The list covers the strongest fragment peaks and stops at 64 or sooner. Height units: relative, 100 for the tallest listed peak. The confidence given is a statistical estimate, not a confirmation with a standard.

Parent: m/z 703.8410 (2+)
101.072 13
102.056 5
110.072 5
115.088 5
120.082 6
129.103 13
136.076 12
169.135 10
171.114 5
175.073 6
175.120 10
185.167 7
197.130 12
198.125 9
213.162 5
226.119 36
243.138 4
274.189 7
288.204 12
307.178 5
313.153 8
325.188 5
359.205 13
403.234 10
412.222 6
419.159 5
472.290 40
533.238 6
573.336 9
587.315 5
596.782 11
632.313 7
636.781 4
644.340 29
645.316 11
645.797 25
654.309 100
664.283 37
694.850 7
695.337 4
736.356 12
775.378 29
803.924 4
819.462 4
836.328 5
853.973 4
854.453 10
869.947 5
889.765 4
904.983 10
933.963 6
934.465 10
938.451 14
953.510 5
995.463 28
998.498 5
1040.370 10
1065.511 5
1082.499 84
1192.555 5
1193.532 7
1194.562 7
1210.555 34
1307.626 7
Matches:
* VPQSGYMGDLPSR (confidence 0.90)
Mods: none
Molecular formula: C60H95N17O20S
Bonds covered: 11 of 12
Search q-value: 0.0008
Observed mass: 1405.667 Da
Residues whose order the peaks leave open: P11-S12
Assignments: 175.120 -> y_1 | 359.205 -> y_3 | 472.290 -> y_4 | 587.315 -> y_5 | 644.340 -> y_6 | 775.378 -> y_7 | 938.451 -> y_8 | 995.463 -> y_9 | 1082.499 -> y_10 | 1210.555 -> y_11 | 1307.626 -> y_12 | 654.309 -> y_12^2 | 197.130 -> b_2 | 325.188 -> b_3 | 412.222 -> b_4 | 632.313 -> b_6 | 533.238 -> y_10-NH3^2 | 1192.555 -> y_11-H2O | 1193.532 -> y_11-NH3 | 596.782 -> y_11-H2O^2 | 645.316 -> y_12-H2O^2 | 645.797 -> y_12-NH3^2 | 307.178 -> b_3-H2O | 169.135 -> a_2 | 694.850 -> parent-H2O^2 | 695.337 -> parent-NH3^2 | 198.125 -> internal PQ-CO | 226.119 -> internal PQ | 313.153 -> internal PQS | 664.283 -> internal PQSGYM | 101.072 -> Q immonium | 136.076 -> Y immonium

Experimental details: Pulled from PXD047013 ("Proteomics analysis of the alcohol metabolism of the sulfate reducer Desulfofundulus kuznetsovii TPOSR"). The sample was obtained from Desulfofundulus sp. TPOSR. Experimental condition: strain: TPOSR (DSM 110707); genome: GCF_011393055.1; material: cells; treatment: methanol (20 mM) as electron donor; time: mid-exponential phase. Digestion: trypsin. Instrument: Orbitrap Exploris 480; fragmentation: HCD.